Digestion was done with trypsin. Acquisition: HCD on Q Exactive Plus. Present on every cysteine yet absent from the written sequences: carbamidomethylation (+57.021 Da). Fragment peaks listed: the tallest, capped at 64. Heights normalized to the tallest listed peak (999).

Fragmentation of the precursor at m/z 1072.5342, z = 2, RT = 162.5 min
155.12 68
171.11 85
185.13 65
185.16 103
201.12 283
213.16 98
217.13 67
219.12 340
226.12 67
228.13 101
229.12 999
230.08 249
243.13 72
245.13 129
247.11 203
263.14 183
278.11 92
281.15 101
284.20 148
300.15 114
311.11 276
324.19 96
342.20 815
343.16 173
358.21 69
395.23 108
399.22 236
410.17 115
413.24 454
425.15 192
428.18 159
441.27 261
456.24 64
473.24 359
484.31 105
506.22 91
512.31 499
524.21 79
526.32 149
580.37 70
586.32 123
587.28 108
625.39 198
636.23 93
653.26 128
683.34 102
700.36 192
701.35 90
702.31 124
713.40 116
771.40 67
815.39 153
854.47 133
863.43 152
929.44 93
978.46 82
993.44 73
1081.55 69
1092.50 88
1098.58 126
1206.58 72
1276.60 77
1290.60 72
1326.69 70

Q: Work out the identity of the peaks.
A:
* 229.12 = b2
* 342.20 = b3
* 512.31 = b5
* 473.24 = internal-DPFI
* 201.12 = a2
* 441.27 = b4
* 625.39 = b6
* 425.15 = internal-NYM[Oxidation]
* 700.36 = internal-PFIDLN
* 263.14 = y2-H2O
* 343.16 = internal-IND
* 428.18 = y3
* 284.20 = internal-IVA
* 854.47 = b8
* 1098.58 = b10
* 586.32 = internal-PFIDL
* 410.17 = y3-H2O
* 484.31 = a5
* 281.15 = y2
* 324.19 = b3-H2O
* 506.22 = internal-DLNY
* 524.21 = internal-NYM[Oxidation]V
* 1290.60 = y10
* 1326.69 = b12
* 358.21 = internal-PFI
* 1081.55 = b10-NH3
* 456.24 = internal-IDLN

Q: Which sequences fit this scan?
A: VEIVAINDPFIDLNYM[Oxidation]VY
Estimated confidence: 99%

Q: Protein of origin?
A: Glyceraldehyde-3-phosphate dehydrogenase (Gapdh, P16858), residues 26 to 43 (not unique: other genes encoding it, 2).

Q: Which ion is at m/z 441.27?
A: At m/z 441.27 the ion is b4, which denotes the first 4 residues (VEIV), charge 1+.

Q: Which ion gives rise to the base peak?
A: m/z 229.12 is labelled b2, which refers to the first 2 residues (VE), charge 1+.